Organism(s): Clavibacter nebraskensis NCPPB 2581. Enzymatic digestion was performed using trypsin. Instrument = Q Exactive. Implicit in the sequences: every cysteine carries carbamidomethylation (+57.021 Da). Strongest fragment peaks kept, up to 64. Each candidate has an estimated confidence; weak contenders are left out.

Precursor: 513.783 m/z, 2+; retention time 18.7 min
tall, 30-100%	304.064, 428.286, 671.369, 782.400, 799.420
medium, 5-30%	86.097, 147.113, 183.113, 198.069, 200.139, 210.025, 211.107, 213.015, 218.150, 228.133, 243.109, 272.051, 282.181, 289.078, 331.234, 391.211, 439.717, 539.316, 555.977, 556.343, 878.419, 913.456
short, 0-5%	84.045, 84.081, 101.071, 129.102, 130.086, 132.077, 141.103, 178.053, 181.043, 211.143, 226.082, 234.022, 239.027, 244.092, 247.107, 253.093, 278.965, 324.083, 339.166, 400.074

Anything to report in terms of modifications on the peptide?
Negative.

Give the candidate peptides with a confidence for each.
LNQDQPLAK, 99%

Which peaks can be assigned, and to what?
imm(Q-NH3) (84.045) | imm(K-NH3) (84.081) | imm(L/I) (86.097) | imm(Q) (101.071) | y1-H2O (129.102) | y1-NH3 (130.086) | y1 (147.113) | a2 (200.139) | b2-NH3 (211.107) | int. PL (211.143) | y2 (218.150) | b2 (228.133) | int. NQ (243.109) | int. QD (244.092) | int. PLA (282.181) | y3 (331.234) | b3-NH3 (339.166) | y7-H2O++ (391.211) | y4 (428.286) | y5-NH3 (539.316) | y5 (556.343) | y6 (671.369) | y7-NH3 (782.400) | y7 (799.420) | y8 (913.456)

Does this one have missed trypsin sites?
Missed cleavages: none.

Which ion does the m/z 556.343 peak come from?
Identity of m/z 556.343: y5 - the last 5 residues (QPLAK), charge 1+.

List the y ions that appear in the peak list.
y1, y2, y3, y4, y5, y6, y7 and y8.

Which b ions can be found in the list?
b2.